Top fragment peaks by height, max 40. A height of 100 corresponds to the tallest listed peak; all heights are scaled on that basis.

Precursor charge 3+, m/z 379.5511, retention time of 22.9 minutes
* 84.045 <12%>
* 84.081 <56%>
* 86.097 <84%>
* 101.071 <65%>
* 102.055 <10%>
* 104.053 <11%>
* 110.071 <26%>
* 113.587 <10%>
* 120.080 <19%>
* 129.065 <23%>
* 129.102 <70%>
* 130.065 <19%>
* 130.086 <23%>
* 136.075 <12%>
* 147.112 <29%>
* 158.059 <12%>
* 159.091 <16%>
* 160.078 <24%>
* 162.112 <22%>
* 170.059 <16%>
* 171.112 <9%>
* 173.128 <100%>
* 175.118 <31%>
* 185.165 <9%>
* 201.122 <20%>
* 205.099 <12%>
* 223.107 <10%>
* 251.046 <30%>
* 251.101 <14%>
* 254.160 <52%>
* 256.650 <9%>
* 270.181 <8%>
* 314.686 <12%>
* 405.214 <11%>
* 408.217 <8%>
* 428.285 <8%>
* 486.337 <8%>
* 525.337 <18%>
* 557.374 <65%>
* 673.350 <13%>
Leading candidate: RPPIPDNSLK
Estimated probability: 90%
Molecular formula: C50H85N15O15
Monoisotopic mass: 1135.6350 Da
Bonds covered: 3 of 9
Neutral mass: 1135.631 Da
Order not fixed by the main ion series: R1-P2, P3-I4, P5-L9
Peak labels: 84.081: imm(K-NH3), 86.097: imm(L/I), 129.102: y1-H2O, 130.086: y1-NH3, 147.112: y1, 254.160: b2, 673.350: y6

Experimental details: Material from Nitrospira moscoviensis was analysed. Sample details: run type: fraction series; strain: M-1; genome: NZ_CP011801.1; material: cells; medium: NOB mineral salts medium with nitrite; setting: membrane bioreactor, steady state; extract: soluble protein fraction, high pH reversed-phase fractionated; fraction: high pH fraction 3. Enzyme: trypsin. The measurements were made on Q Exactive.